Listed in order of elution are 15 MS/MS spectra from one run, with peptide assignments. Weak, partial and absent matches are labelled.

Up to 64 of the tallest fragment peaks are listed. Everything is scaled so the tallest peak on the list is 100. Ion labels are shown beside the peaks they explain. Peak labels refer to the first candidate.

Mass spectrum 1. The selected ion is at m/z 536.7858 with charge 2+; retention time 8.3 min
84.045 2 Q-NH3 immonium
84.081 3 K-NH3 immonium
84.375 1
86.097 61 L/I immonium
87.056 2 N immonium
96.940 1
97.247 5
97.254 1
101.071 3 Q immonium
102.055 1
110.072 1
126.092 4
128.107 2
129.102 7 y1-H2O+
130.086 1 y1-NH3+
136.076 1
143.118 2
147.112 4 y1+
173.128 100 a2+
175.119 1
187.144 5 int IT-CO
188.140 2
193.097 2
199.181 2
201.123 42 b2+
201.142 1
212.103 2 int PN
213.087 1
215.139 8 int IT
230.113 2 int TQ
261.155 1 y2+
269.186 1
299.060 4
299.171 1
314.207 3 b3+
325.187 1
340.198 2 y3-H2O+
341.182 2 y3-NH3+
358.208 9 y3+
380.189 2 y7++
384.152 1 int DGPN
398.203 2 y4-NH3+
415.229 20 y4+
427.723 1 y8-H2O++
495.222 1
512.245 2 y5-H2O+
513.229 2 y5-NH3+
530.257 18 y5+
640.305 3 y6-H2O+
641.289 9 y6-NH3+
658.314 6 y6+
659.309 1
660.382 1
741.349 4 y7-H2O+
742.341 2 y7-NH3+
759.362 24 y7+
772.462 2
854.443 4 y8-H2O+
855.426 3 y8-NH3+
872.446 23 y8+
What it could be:
* SIITQDGPNK - almost certain

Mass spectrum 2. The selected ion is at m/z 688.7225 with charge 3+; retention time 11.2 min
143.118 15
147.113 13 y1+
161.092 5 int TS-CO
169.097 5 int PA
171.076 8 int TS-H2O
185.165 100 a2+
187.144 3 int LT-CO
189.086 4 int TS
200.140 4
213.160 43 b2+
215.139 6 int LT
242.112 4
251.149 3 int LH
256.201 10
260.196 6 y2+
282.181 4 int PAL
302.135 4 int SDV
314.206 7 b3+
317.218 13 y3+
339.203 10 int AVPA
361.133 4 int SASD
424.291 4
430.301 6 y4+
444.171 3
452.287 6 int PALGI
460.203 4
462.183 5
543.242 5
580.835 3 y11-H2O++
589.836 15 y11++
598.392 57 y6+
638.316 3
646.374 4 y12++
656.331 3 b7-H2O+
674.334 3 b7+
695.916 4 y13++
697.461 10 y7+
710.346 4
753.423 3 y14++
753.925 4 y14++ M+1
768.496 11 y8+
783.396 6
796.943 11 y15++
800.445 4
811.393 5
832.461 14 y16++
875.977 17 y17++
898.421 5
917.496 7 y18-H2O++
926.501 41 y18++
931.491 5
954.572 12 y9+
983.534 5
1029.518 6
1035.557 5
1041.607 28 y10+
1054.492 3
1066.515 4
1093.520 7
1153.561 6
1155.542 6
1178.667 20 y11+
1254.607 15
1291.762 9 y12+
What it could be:
* VLTSASDVLHSWAVPALGIK - almost certain

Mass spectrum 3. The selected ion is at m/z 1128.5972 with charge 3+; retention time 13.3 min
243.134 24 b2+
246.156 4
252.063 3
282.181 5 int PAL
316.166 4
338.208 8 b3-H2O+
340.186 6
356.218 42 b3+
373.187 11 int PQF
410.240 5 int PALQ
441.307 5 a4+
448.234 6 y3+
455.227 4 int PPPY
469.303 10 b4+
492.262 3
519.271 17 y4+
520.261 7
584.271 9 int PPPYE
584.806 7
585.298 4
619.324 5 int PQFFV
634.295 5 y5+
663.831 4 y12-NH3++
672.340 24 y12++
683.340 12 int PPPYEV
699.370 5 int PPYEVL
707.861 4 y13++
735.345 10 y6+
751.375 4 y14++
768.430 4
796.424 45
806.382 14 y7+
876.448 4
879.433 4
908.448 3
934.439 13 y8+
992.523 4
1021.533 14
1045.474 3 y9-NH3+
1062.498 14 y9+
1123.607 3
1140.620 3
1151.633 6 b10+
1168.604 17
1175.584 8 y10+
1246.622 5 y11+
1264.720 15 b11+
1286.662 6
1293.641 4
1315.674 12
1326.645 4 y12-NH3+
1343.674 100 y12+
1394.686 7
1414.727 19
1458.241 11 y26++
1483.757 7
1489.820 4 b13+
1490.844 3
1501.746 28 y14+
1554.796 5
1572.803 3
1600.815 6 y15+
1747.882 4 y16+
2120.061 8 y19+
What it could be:
* ELLLPPPYEVLPQFFVSAPALQQATDAC[Carbamidomethyl]LR - almost certain

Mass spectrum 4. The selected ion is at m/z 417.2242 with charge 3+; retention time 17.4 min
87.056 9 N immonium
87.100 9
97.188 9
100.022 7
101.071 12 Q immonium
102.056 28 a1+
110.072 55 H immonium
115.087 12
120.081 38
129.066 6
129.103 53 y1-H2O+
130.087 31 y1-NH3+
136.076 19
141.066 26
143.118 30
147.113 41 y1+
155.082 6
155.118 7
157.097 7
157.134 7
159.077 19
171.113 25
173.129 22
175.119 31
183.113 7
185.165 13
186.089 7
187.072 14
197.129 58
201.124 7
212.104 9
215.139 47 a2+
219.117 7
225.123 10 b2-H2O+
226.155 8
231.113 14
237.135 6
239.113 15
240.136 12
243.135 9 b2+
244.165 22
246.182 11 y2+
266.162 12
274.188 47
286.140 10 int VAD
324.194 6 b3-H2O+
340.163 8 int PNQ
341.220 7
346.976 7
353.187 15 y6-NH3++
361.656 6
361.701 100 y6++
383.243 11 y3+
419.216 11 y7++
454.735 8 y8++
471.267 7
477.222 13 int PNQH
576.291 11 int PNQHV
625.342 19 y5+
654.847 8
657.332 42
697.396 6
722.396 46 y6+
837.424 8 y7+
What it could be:
* ELVADPNQHVK - almost certain

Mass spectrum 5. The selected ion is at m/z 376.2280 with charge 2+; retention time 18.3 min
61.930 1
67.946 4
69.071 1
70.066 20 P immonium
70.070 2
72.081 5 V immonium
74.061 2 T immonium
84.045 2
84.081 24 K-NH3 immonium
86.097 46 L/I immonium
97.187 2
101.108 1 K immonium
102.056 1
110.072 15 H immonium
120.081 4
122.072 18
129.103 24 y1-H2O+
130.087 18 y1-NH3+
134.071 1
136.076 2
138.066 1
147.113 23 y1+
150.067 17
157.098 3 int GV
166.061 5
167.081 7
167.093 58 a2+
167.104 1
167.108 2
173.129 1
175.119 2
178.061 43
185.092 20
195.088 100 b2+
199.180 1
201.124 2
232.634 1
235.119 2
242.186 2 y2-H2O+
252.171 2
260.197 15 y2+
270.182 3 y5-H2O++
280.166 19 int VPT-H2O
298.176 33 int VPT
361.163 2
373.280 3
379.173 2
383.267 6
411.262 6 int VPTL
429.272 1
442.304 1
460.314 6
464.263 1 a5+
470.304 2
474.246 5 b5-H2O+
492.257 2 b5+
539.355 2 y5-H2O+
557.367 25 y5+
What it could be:
* HGVPTLK - about even
* HGPVTLK - less likely

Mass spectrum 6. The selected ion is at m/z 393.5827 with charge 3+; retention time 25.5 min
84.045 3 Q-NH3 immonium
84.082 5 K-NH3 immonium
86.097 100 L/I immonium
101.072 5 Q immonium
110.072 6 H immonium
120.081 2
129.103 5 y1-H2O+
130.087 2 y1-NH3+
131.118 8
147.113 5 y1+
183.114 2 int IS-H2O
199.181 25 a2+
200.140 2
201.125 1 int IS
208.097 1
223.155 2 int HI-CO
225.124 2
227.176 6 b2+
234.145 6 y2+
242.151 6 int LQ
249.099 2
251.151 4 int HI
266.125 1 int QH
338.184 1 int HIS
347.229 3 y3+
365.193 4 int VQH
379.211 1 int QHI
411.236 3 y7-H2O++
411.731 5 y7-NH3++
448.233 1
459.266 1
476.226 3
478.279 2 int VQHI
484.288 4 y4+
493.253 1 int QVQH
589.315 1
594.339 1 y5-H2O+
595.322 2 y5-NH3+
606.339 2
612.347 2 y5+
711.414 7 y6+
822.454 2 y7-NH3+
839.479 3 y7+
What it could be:
* LLLQVQHISK - almost certain

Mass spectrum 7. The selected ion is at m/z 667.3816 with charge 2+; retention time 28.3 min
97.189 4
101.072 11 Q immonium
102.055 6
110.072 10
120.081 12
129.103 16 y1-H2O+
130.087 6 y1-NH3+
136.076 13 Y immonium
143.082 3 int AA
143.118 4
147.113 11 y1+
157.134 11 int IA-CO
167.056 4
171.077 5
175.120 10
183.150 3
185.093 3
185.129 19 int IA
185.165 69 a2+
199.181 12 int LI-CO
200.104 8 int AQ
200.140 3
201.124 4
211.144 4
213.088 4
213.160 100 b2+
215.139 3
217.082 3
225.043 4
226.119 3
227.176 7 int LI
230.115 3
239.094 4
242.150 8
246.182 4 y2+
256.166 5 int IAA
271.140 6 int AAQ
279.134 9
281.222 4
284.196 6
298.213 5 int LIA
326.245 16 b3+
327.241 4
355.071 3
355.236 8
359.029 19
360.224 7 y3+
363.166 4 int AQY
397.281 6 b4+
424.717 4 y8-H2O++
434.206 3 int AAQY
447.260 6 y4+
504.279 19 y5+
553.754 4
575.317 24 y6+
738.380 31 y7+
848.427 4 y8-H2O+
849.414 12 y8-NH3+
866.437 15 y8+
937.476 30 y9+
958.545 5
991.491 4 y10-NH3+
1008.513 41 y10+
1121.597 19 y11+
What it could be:
* VLIAAQYAGSNVK - almost certain

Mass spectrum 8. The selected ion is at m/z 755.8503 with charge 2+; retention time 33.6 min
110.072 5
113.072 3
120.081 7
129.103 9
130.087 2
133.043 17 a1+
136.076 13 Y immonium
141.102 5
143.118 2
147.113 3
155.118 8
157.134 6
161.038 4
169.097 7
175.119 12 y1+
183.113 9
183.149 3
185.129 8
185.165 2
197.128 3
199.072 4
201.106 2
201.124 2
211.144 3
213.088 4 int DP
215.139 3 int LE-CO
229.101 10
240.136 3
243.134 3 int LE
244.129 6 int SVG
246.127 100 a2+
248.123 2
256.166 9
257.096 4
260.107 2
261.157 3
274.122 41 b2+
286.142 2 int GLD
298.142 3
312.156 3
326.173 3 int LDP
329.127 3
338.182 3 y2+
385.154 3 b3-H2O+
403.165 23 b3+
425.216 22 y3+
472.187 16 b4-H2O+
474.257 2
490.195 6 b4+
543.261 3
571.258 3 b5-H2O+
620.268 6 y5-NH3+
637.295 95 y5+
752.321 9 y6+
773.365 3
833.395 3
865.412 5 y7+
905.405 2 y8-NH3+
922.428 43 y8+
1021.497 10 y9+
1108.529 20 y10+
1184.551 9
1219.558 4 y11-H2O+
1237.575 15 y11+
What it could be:
* C[Carbamidomethyl]LESVGLDPDSYR - almost certain

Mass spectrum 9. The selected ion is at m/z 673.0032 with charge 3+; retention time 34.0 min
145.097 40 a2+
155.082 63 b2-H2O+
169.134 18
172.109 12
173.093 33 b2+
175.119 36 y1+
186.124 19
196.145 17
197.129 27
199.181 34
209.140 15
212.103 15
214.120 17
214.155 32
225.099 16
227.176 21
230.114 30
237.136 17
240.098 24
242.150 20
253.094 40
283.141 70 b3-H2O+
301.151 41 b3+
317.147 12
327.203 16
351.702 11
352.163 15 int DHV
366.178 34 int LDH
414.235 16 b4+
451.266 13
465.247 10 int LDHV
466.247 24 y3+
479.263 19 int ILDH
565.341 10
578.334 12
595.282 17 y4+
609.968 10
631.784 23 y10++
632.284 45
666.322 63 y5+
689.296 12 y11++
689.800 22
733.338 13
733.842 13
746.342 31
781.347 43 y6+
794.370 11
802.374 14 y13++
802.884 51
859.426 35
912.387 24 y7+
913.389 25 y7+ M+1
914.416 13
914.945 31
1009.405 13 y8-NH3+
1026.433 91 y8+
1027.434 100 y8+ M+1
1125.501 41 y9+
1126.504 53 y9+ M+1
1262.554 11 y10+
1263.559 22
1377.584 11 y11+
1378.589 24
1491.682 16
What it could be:
* ATQIILDHVNMDAEQYR - almost certain

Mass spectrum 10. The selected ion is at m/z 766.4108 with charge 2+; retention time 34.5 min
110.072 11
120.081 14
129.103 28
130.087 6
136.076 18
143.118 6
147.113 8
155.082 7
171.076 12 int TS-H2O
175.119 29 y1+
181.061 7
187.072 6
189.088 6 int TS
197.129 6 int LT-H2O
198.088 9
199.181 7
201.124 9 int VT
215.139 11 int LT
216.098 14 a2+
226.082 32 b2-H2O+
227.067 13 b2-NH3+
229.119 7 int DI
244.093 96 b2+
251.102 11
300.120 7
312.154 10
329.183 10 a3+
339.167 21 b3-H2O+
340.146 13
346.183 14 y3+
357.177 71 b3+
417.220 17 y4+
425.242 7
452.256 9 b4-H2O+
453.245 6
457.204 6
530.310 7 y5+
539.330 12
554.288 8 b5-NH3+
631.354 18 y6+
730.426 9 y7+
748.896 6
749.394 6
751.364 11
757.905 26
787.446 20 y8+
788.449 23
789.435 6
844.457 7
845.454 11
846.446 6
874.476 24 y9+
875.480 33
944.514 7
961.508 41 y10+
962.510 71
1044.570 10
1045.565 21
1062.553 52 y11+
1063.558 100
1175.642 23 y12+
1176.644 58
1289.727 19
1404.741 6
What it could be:
* QDILTSSGVTLAGNR - almost certain

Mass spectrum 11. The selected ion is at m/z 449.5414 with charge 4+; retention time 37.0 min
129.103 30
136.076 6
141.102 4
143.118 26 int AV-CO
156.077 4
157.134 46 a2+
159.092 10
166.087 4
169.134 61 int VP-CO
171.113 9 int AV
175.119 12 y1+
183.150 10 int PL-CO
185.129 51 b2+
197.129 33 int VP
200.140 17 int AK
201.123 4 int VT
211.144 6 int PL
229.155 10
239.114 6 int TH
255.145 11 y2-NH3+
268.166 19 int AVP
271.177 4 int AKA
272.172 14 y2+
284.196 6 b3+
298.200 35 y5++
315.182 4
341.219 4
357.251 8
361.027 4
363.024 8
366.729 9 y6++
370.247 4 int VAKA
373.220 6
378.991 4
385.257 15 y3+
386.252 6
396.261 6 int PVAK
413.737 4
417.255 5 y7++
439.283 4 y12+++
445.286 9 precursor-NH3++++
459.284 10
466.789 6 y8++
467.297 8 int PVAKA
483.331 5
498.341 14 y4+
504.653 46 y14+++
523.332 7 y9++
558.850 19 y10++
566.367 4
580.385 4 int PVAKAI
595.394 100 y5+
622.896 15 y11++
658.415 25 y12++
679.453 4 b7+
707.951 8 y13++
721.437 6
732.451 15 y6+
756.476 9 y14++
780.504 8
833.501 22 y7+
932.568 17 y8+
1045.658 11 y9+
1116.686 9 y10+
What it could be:
* LAVPVAKAIVTHPLLPR - almost certain

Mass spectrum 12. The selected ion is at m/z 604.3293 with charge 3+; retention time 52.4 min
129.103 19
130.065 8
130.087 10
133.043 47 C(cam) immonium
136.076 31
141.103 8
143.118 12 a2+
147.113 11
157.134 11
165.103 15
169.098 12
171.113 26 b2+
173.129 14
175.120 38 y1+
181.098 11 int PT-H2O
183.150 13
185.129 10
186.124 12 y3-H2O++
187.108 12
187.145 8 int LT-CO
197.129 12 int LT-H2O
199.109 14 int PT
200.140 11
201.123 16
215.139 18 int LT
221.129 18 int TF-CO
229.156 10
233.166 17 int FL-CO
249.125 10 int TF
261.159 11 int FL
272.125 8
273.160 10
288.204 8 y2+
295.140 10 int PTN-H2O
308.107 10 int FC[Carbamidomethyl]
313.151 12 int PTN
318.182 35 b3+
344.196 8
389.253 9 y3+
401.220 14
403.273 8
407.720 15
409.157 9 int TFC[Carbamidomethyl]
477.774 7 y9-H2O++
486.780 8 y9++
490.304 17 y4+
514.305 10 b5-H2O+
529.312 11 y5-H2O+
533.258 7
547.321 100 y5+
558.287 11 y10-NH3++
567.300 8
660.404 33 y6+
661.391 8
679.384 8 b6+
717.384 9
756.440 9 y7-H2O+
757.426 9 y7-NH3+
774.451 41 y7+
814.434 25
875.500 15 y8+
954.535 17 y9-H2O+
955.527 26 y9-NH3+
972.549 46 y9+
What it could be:
* LGFLTFC[Carbamidomethyl]PTNLGTTLR - highly likely
* LGFLTFC[Carbamidomethyl]PTNLGTTIR - less likely

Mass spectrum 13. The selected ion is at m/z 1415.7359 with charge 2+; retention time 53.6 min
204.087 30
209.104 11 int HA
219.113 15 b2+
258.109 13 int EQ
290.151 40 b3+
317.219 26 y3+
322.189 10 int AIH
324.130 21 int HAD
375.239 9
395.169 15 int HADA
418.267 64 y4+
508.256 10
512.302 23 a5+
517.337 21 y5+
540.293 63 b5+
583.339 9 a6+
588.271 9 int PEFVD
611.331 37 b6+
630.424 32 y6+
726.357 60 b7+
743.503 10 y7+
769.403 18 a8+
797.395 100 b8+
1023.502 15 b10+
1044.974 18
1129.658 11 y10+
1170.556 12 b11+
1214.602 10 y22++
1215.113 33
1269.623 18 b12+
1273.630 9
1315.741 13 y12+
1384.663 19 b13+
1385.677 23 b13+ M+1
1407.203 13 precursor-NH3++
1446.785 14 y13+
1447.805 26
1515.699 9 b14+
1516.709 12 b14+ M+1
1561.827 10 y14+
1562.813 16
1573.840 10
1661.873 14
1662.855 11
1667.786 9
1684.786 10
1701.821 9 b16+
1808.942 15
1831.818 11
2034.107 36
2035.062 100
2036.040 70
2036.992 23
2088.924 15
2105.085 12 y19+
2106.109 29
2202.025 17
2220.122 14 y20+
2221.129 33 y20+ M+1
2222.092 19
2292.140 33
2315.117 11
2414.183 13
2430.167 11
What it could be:
* FAAIHADAPEFVDMSVEQEILVTGIK - almost certain

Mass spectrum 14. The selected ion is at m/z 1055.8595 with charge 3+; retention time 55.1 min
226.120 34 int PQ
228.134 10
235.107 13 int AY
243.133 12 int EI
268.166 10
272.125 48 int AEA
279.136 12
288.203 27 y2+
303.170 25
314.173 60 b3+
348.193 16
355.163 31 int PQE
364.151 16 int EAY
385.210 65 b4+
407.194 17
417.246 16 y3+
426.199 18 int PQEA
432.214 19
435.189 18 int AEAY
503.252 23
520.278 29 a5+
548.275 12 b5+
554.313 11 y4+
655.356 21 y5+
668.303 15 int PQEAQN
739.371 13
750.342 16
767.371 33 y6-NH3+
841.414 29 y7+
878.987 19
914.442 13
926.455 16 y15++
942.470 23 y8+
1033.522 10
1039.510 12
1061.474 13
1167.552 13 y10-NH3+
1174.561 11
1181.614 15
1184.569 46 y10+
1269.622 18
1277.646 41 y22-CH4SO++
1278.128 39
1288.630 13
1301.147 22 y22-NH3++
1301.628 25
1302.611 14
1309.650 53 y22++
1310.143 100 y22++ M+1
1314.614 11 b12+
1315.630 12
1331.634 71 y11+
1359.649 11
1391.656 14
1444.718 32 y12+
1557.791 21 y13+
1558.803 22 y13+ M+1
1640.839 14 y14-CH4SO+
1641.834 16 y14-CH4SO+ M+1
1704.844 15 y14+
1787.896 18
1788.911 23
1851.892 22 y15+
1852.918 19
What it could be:
* LAEAYPQEAQNVFM[Oxidation]LLFQNTGETHEIR - almost certain

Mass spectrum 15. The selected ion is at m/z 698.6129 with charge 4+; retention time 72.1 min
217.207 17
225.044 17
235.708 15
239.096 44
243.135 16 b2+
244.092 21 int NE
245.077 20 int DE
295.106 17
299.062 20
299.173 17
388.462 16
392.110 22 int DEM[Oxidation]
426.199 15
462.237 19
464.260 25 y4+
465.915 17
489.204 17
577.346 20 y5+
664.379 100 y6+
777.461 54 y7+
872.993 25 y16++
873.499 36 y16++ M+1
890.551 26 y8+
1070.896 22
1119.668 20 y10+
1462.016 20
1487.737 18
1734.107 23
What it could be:
* ELDEM[Oxidation]VNEAPGPINFTQLLSLFAAR - highly likely

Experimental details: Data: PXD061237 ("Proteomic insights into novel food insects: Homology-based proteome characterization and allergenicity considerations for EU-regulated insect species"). Six edible insect species were profiled by nanoflow LC-MS/MS to build homology-based protein databases and detect allergens. The design compares species rather than treatments. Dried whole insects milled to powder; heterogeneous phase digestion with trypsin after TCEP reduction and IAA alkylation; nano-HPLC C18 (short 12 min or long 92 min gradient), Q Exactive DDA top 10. Recorded for this sample: material: dried whole insect powder. Digestion of the proteins employed trypsin. Acquisition instrument: Q Exactive HF.